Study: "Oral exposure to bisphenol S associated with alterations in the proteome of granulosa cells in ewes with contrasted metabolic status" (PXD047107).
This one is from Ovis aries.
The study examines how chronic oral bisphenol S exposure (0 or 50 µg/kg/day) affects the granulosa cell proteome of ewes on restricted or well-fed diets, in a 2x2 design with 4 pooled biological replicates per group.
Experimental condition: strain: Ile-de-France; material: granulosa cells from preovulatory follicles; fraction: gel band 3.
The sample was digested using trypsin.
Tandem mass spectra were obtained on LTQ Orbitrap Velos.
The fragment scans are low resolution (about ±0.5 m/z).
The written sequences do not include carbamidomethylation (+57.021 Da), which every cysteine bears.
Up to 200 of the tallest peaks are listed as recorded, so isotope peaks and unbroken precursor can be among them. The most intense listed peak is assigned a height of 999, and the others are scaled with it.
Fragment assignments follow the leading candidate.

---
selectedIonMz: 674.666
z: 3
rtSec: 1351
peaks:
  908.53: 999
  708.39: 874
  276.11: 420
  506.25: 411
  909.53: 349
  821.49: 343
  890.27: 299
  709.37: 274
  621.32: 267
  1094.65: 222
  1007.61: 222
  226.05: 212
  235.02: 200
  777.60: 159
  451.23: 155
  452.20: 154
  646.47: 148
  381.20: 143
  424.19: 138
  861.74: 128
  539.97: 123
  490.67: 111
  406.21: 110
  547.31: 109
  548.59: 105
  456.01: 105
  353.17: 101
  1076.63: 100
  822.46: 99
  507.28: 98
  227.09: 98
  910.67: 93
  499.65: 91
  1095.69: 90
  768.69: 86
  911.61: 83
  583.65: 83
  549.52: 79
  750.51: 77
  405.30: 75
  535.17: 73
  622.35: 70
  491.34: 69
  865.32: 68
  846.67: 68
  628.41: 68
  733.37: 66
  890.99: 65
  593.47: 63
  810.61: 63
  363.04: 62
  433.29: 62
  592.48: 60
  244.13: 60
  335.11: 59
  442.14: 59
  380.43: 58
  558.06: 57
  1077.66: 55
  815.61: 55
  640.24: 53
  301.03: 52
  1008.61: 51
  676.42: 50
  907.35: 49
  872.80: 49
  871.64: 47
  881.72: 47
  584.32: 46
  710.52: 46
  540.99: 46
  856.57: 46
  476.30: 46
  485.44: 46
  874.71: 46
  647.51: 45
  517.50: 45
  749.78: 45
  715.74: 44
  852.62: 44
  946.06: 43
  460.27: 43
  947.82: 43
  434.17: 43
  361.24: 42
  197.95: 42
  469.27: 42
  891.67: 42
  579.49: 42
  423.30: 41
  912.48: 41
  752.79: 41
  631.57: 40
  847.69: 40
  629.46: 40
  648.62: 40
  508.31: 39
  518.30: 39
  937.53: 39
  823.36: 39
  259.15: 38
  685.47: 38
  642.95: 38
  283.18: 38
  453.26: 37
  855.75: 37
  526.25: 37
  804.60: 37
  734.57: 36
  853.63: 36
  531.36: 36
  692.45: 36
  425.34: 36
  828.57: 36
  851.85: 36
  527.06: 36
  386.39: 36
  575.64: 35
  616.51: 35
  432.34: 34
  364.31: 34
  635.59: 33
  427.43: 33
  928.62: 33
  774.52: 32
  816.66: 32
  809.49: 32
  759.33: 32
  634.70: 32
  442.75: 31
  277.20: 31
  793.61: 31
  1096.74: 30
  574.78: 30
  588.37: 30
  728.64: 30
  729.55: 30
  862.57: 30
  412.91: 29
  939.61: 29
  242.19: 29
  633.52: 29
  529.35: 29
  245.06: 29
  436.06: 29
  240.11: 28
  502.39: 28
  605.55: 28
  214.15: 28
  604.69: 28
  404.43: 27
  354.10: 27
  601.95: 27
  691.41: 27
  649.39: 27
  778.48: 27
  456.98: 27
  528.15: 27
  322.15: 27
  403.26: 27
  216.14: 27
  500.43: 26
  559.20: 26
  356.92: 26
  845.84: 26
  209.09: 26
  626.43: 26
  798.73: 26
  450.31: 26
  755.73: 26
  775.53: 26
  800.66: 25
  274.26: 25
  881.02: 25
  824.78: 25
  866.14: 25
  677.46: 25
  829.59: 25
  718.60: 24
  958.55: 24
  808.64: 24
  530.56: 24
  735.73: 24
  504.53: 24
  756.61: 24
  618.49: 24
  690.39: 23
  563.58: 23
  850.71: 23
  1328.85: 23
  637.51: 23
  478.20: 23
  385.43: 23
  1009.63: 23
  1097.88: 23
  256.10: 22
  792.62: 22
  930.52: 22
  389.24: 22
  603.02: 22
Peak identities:
y2	276.11
y3	405.30
y4	506.25
y5	621.32
y6	708.39
y7	821.49
y8	908.53
y9	1007.61
y10	1094.65
y14++	777.60
y16++	861.74
y17++	890.27
b2	244.13
b5	469.27
b9	928.62
y10-H2O	1076.63
y14-H2O++	768.69
b4-NH3	381.20
b5-H2O	451.23
b9-H2O++	456.01
y4 isotope	507.28
y5 isotope	622.35
y6 isotope	709.37
y7 isotope	822.46
y8 isotope	909.53
y9 isotope	1008.61
y10-H2O isotope	1077.66
y10 isotope	1095.69
Likeliest peptide: QDGPAPKPHSVSLSDTETR, 99%
Modifications: none
Calculated monoisotopic mass: 2020.9814 Da
Intensity explained: 45%
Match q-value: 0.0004
Protein: VAMP associated protein A (VAPA, A0AC11C925)
Residues: 200-218
Protein's organism: Ovis aries
Measured neutral mass: 2020.976 Da